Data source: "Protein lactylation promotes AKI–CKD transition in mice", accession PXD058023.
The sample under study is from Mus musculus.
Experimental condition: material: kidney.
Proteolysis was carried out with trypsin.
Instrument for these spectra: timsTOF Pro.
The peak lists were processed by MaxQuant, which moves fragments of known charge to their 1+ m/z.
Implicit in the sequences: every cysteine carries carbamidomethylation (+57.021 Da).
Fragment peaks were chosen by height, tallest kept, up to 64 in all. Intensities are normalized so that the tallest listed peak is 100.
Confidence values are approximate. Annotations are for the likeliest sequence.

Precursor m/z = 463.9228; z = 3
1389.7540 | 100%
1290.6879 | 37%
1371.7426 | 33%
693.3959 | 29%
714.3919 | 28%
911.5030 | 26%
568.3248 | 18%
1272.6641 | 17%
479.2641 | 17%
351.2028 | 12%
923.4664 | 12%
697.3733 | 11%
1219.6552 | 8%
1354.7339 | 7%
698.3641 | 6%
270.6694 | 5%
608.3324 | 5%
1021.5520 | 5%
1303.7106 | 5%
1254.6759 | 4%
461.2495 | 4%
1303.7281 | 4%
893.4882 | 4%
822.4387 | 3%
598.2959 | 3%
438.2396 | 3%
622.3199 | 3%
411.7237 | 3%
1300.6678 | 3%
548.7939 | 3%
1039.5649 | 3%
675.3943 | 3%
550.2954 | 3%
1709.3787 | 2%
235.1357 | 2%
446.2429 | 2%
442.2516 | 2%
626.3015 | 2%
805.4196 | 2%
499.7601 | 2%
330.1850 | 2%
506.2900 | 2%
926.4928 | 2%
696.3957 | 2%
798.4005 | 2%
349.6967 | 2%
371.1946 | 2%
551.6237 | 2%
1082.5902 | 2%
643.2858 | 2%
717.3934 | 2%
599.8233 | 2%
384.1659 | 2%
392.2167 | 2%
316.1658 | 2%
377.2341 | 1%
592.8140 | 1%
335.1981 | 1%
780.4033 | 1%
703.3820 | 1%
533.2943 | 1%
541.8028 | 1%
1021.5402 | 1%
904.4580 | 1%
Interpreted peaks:
ion	m/z
y3+ +GFK	351.2028
y4+ +Q	479.2641
y5+ +K[+86.0368]	693.3959
y6+ +E	822.4387
y6++	411.7237
y8+ +FL	1082.5902
y8++	541.8028
y9+ +H	1219.6552
y10+ +A	1290.6879
b5+	568.3248
b6+ +E	697.3733
b7+ +K[+86.0368]	911.5030
b8+ +Q	1039.5649
b9++ +G	548.7939
b10++ +F	622.3199
y4-H2O+	461.2495
y6-NH3+	805.4196
y8-NH3++	533.2943
y10-H2O+	1272.6641
b7-H2O+	893.4882
b8-H2O+	1021.5520
precursor+	1389.7540
Putative IDs: {"VAHFLEK[+86.0368]QGFK": "90%"}
Modified residues: hydroxyisobutyrylation on K7
Formula: C66H100N16O17
Precursor error: +1.0 ppm
Observed mass: 1388.747 Da
Order not fixed by the main ion series: F4-L5